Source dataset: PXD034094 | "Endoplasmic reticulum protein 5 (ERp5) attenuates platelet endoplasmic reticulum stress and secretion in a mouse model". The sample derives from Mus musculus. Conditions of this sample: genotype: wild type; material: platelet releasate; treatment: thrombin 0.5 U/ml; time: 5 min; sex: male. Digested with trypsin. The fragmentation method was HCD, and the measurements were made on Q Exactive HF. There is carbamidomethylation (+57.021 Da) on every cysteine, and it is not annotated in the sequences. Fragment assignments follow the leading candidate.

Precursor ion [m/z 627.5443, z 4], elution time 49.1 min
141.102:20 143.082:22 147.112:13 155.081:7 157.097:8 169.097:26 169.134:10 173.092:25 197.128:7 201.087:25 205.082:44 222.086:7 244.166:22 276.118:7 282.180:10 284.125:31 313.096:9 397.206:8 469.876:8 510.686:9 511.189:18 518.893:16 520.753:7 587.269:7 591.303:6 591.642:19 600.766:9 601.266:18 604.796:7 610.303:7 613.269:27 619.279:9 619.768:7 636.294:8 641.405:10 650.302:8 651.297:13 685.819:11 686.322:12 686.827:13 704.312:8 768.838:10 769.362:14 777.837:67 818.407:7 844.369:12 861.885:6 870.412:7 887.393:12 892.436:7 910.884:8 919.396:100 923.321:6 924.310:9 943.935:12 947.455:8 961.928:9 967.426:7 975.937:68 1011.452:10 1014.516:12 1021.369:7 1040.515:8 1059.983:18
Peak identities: 205.082 y2 +AD, 276.118 y3 +A, 704.312 b12²⁺, 469.876 b12³⁺, 777.837 b13²⁺ +M(ox), 518.893 b13³⁺, 861.885 b15²⁺ +PA, 919.396 b16²⁺ +D, 613.269 b16³⁺, 975.937 b17²⁺ +L, 1059.983 b19²⁺ +PA, 768.838 b13-H2O²⁺, 910.884 b16-NH3²⁺, 967.426 b17-NH3²⁺, 141.102 internal PA-CO, 143.082 internal AA, 169.097 internal PA, 282.180 internal LPA, 284.125 internal PAD, 397.206 internal PADL
Proposed peptide: KAHCLSEVEHDTM(ox)PADLPAIAAD
Probability: 85%
Mods: oxidation on M13
Chemical formula: C105H167N29O38S2
Calculated monoisotopic mass: 2506.1468 Da
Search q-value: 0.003
Protein match: Albumin (Alb, P07724)
Order taken from the database: K1-T12, P14-A15, P18-A19, A22-D23